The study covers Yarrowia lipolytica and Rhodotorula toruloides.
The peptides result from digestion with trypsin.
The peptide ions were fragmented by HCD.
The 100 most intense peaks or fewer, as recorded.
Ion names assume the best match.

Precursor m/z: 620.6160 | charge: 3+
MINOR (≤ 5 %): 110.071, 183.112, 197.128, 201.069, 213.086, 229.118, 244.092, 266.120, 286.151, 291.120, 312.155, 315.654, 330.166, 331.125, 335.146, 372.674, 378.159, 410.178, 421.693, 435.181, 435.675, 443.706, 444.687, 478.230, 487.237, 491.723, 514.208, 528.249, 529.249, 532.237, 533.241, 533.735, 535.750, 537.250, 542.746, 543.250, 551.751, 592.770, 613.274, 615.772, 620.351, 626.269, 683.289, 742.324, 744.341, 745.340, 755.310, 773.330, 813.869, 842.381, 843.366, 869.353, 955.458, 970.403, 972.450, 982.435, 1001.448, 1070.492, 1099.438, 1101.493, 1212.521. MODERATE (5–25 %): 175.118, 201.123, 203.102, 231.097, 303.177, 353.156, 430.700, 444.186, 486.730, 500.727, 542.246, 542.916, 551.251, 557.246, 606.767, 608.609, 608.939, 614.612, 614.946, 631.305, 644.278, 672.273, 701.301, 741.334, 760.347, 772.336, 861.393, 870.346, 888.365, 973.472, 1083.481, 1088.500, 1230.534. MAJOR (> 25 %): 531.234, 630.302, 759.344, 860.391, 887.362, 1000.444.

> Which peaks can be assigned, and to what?
175.118 (y1 +R); 303.177 (y2 +Q); 531.234 (y3 +C[Nethylmaleimide]); 266.120 (y3^2); 630.302 (y4 +V); 315.654 (y4^2); 759.344 (y5 +E); 860.391 (y6 +T); 430.700 (y6^2); 973.472 (y7 +L); 1088.500 (y8 +D); 353.156 (b3 +NTH); 410.178 (b4 +G); 557.246 (b5 +F); 644.278 (b6 +S); 701.301 (b7 +G); 772.336 (b8 +A); 887.362 (b9 +D); 444.186 (b9^2); 1000.444 (b10 +L); 500.727 (b10^2); 1101.493 (b11 +T); 551.251 (b11^2); 1230.534 (b12 +E); 615.772 (b12^2); 843.366 (b15^2 +VC[Nethylmaleimide]Q); 286.151 (y2-NH3); 514.208 (y3-NH3); 613.274 (y4-NH3); 741.334 (y5-H2O); 742.324 (y5-NH3); 842.381 (y6-H2O); 421.693 (y6-H2O^2); 955.458 (y7-H2O); 1070.492 (y8-H2O); 535.750 (y8-H2O^2); 745.340 (y13-H2O^2); 813.869 (y14-H2O^2); 335.146 (b3-H2O); 626.269 (b6-H2O); 683.289 (b7-H2O); 755.310 (b8-NH3); 378.159 (b8-NH3^2); 869.353 (b9-H2O); 435.181 (b9-H2O^2); 435.675 (b9-NH3^2); 982.435 (b10-H2O); 491.723 (b10-H2O^2); 1083.481 (b11-H2O); 542.246 (b11-H2O^2); 1212.521 (b12-H2O); 606.767 (b12-H2O^2); 529.249 (a5); 744.341 (a8); 972.450 (a10); 614.612 (p-H2O^3); 201.123 (internal DL-CO); 203.102 (internal TE-CO); 213.086 (internal TE-H2O); 229.118 (internal DL); 231.097 (internal TE); 244.092 (internal GAD); 312.155 (internal DLT-H2O); 330.166 (internal DLT); 331.125 (internal SGAD); 110.071 (immonium H); 444.687 (b9^2 13C); 532.237 (y3 13C); 533.241 (y3 13C2); 542.746 (b11-H2O^2 13C); 543.250 (b11-H2O^2 13C2); 551.751 (b11^2 13C); 614.946 (p-H2O^3 13C); 631.305 (y4 13C); 760.347 (y5 13C); 861.393 (y6 13C); 888.365 (b9 13C); 1001.448 (b10 13C)

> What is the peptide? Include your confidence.
NTHGFSGADLTEVC[Nethylmaleimide]QR (confident, 99%)

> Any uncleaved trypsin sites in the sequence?
None.

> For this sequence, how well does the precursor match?
The theoretical m/z is 620.6162, which gives an error of -0.3 ppm.